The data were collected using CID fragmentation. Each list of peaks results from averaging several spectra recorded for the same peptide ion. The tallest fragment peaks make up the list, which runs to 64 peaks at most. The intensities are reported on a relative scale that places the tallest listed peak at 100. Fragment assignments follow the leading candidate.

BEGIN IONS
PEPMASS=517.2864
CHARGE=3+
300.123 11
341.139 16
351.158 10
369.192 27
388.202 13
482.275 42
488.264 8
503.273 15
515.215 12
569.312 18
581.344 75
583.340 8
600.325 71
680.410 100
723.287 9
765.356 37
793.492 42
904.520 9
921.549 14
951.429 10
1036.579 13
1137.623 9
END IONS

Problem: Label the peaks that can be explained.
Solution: 369.19 [y3 +HGR], 482.28 [y4 +I], 581.34 [y5 +V], 680.41 [y6 +V], 793.49 [y7 +I], 921.55 [y8 +Q], 1036.58 [y9 +D], 1137.62 [y10 +T], 569.31 [y10^2+], 300.12 [b3 +ANN], 904.52 [y8-NH3]

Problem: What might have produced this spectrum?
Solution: ANNLTDQIVVIHGR
Confidence: 0.99

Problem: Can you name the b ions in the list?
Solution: b3.

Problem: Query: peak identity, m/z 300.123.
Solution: The peak at m/z 300.123 is assigned to b3, which represents the first 3 residues (ANN), charge 1+.

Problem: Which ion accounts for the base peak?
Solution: mz=680.410; ion=y6; description=the last 6 residues (VVIHGR), charge 1+